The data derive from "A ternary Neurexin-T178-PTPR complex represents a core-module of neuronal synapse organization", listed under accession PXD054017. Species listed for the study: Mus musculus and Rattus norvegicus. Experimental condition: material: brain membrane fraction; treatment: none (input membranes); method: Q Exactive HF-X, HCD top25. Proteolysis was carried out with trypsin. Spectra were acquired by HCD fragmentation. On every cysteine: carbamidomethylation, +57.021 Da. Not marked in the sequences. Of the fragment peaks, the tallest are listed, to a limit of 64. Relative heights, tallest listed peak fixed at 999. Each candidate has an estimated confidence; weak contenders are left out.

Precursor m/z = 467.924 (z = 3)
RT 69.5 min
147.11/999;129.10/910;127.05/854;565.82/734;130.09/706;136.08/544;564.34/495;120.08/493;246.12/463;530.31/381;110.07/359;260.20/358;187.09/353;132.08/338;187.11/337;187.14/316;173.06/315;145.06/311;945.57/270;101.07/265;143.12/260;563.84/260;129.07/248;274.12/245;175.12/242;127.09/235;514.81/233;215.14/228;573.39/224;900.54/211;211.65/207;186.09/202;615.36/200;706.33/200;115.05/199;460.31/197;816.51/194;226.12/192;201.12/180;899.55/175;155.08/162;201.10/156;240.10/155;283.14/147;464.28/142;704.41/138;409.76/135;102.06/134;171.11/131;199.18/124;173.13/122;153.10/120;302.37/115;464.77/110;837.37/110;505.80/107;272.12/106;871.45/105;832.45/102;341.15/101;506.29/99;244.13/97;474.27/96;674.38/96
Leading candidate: GDVANEDKLSLLK
Confidence in the match: 99%
Other contenders: none
Chemical formula: C60H104N16O22; Calculated mass: 1400.7511 Da; Cleavages seen: 9 of 12; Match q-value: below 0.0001; Measured neutral mass: 1400.750 Da; Stretches of unproven order: G1-D2, N5-E6, D7-K8
Peak labels: 102.06 (immonium E), 129.10 (y1-H2O), 130.09 (y1-NH3), 145.06 (a2), 147.11 (y1), 173.06 (b2), 187.14 (y3++), 244.13 (a3), 260.20 (y2), 272.12 (b3), 460.31 (y4), 464.28 (y8-H2O++), 464.77 (y8-NH3++), 530.31 (y9++), 565.82 (y10++), 573.39 (y5), 615.36 (y11++), 816.51 (y7)